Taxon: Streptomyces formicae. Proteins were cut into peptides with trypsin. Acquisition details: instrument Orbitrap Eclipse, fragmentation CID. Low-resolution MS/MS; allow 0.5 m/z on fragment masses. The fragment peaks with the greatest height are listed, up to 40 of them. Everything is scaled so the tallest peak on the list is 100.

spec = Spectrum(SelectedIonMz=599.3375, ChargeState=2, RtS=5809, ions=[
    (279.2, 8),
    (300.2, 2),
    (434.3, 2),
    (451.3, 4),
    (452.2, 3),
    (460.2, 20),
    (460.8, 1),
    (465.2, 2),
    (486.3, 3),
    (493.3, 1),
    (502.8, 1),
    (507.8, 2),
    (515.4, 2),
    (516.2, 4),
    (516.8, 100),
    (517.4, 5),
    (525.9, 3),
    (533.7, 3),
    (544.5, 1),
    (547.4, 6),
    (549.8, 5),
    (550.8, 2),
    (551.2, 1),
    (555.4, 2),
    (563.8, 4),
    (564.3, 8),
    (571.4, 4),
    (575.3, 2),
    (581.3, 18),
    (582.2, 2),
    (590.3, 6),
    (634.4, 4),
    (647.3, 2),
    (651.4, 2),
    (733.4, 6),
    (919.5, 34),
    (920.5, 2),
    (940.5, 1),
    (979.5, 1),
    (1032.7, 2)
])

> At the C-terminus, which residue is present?
Residue: phenylalanine (F).

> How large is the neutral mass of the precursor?
(m/z − 1.00728) × 2 = 1196.660 Da.

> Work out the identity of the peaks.
279.2,y2
465.2,y4
547.4,b2
564.3,y5
590.3,prec-H2O++
634.4,b3
733.4,b4
919.5,b6
920.5,b6 isotope

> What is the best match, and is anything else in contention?
  [+304.2071]-ELSVGELF (very high)

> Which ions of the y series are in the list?
y2, y4 and y5.

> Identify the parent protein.
Siderophore biosynthesis non-ribosomal peptide synthetase modules, Bacillibactin synthetase component F (KY5_0303c, A0A291Q0R2), residues 1027 to 1034.